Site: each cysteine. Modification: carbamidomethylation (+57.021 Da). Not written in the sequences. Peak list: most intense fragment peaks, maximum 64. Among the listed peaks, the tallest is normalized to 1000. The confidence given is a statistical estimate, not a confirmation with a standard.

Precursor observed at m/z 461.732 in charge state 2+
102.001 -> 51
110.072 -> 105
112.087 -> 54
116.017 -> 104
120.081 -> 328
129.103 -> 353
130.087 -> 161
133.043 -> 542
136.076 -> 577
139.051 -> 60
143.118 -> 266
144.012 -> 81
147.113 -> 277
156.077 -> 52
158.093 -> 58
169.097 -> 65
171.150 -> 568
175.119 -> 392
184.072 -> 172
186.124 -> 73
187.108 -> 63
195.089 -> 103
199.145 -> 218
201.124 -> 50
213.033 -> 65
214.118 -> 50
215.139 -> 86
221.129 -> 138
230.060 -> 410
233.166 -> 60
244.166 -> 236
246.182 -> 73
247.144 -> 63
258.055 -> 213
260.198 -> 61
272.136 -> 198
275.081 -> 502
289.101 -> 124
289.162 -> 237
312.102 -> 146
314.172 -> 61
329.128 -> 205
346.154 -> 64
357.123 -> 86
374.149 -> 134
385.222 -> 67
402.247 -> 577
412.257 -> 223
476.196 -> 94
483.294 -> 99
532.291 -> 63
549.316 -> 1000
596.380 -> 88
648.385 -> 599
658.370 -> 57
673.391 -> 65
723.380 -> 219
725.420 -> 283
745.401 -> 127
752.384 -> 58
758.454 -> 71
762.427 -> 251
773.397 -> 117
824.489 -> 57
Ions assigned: 175.119 [y1], 289.162 [y2], 402.247 [y3], 549.316 [y4], 648.385 [y5], 762.427 [y6], 275.081 [b2], 374.149 [b3], 158.093 [y1-NH3], 272.136 [y2-NH3], 385.222 [y3-NH3], 532.291 [y4-NH3], 745.401 [y6-NH3], 258.055 [b2-NH3], 357.123 [b3-NH3], 133.043 [a1], 346.154 [a3], 186.124 [int(NV-CO)], 214.118 [int(NV)], 247.144 [int(VF)], 112.087 [immonium R-NH3], 120.081 [immonium F]
Interpretation: CNVFINR [99%]
Modified residues: only the fixed ones | Molecular formula: C39H63N13O11S | Protein's organism: Bombyx mori | Precursor neutral mass: 921.449 Da

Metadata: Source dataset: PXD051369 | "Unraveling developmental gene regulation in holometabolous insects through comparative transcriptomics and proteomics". Species: Bombyx mori. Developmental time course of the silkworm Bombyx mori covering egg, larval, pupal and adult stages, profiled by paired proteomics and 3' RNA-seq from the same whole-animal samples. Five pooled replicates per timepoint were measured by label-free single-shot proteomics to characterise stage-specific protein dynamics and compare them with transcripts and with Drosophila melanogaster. Recorded for this sample: material: whole animal; time: pupa, day 3 post-pupation; stage: pupa. Digestion: trypsin. Mass spectrometer Orbitrap Exploris 480, fragmentation HCD.